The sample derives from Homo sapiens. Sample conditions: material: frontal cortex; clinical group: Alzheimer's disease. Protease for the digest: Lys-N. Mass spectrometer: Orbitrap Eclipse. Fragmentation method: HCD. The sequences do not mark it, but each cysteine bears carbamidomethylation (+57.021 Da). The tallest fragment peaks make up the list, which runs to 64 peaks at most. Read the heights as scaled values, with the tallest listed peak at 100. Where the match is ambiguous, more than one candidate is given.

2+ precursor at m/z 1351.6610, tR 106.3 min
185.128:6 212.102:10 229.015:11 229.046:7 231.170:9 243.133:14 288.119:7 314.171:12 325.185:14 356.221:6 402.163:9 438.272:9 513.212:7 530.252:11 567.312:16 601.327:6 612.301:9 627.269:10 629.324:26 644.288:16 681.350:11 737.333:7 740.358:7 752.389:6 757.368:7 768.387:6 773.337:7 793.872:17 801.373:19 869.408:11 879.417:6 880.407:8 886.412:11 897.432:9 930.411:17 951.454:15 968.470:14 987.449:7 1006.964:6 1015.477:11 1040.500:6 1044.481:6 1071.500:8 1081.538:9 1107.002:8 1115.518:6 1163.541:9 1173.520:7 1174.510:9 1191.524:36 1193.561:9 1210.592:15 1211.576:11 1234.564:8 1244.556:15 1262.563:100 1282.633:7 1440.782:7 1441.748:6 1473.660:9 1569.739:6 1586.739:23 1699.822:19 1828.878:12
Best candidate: KDATNVGDEGGFAPNILENSEALELV
Assignment confidence: confident, 99%
Not ruled out: none
Precursor mass error: -0.3 ppm; Explained intensity: 66%; From protein: Gamma-enolase (ENO2, P09104); Position in protein: 202-227; Protein's organism: Homo sapiens; Precursor neutral mass: 2701.307 Da
Fragment assignments:
y2: 231.170
b5: 530.252
b6: 629.324
b8: 801.373
b9: 930.411
b10: 987.449
b12: 1191.524
b13: 1262.563
b15: 1473.660
b15 2+: 737.333
b16: 1586.739
b16 2+: 793.872
b17: 1699.822
b18: 1828.878
b20 2+: 1015.477
b22 2+: 1115.518
b6-NH3: 612.301
b12-H2O: 1173.520
b12-NH3: 1174.510
b13-H2O: 1244.556
b20-NH3 2+: 1006.964
b22-NH3 2+: 1107.002
b23-NH3 2+: 1163.541
a6: 601.327
a13: 1234.564
int AL: 185.128
int PN: 212.102
int LE: 243.133
int DAT: 288.119
int EAL: 314.171
int PNI: 325.185
int ILE: 356.221
int DATN: 402.163
int PNIL: 438.272
int PNILE: 567.312